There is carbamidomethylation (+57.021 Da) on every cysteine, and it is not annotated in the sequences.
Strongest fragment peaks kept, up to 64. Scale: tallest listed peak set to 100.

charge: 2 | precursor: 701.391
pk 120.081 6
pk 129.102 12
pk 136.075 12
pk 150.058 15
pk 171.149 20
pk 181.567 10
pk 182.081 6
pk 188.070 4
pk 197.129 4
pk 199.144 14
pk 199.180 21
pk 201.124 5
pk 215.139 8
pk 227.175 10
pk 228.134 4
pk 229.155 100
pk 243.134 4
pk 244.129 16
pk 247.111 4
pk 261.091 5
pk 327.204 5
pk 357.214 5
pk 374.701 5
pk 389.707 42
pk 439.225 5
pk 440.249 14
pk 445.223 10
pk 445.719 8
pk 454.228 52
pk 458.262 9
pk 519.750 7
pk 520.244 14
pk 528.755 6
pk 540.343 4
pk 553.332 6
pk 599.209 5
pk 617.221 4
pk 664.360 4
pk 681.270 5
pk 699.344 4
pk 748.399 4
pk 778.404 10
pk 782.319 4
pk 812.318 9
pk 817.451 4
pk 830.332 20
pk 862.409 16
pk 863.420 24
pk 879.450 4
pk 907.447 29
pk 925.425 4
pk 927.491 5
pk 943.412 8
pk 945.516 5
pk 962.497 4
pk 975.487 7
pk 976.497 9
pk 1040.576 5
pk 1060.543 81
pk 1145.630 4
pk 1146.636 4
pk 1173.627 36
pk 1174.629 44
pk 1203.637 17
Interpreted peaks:
* 229.155 = y2
* 1060.543 = b9
* 454.228 = int. QDLP
* 1174.629 = b10 isotope
* 1173.627 = b10
* 171.149 = a2
* 1203.637 = y10
* 199.144 = b2
* 136.075 = imm Y
* 945.516 = b8
* 1040.576 = y9
* 927.491 = y8
* 1146.636 = a10 isotope
* 1145.630 = a10
* 817.451 = b7
Best candidate: VVYLDRAQDLPL
Chance of being right: 99%
Also possible: none
Chemical formula: C64H104N16O19
Calculated monoisotopic mass: 1400.7664 Da
Share of listed intensity explained: 47%
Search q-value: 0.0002
Source protein: Extended synaptotagmin-1 (ESYT1, Q9BSJ8)
Protein positions: 481-492
Protein's organism: Homo sapiens

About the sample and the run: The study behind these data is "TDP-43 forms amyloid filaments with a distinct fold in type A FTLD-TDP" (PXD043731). This one is from Homo sapiens. Enzyme used for proteolysis: chymotrypsin. How were the spectra acquired? On Orbitrap Eclipse, using HCD.